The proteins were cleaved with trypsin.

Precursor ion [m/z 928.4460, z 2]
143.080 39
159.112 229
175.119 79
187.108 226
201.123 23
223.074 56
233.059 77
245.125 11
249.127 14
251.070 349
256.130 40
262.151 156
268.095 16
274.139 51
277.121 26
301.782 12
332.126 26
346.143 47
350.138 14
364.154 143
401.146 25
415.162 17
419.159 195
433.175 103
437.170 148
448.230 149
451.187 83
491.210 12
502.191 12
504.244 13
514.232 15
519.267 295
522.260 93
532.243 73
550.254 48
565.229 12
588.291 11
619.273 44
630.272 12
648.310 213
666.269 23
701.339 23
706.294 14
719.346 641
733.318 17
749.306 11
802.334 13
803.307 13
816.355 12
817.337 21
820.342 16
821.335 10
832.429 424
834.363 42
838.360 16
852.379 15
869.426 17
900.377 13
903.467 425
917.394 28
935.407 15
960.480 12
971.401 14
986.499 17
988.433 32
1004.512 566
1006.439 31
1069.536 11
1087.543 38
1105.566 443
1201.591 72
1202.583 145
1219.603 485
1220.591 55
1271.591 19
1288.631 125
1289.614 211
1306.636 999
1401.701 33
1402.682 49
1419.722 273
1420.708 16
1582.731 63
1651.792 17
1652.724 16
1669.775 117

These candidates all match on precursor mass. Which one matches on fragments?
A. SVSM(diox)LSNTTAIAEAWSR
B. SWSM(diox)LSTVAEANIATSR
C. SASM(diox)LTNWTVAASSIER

A. A count of matched b and y ions gives 19 for A, 2 for B and 1 for C.

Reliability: probable, 90%
Identified fragments:
y12: 1306.636
y6: 719.346
y9: 1004.512
y11: 1219.603
y10: 1105.566
y8: 903.467
y7: 832.429
internal SM(diox): 251.070
y4: 519.267
y13: 1419.722
a2: 159.112
b2: 187.108
y5: 648.310
y12-NH3: 1289.614
b4-H2O: 419.159
y2: 262.151
y3: 448.230
b4: 437.170
y11-NH3: 1202.583
internal SM(diox)L: 364.154
y12-H2O: 1288.631
y15: 1669.775
a5: 522.260
internal SM(diox)LS: 451.187
y1: 175.119
internal SM(diox)-H2O: 233.059
b5-H2O: 532.243
y11-H2O: 1201.591
internal SM(diox)-CO: 223.074
b3: 274.139
y13-NH3: 1402.682
b5: 550.254
internal SM(diox)L-H2O: 346.143
b6-H2O: 619.273
b8-H2O: 834.363
b3-H2O: 256.130
y10-H2O: 1087.543
y13-H2O: 1401.701
internal M(diox)L: 277.121
internal VSM(diox)-H2O: 332.126
internal LS: 201.123
y6-H2O: 701.339
b7-H2O: 733.318
y9-H2O: 986.499
b8: 852.379
b9-H2O: 935.407
internal M(diox)L-CO: 249.127
internal VSM(diox): 350.138
y2-NH3: 245.125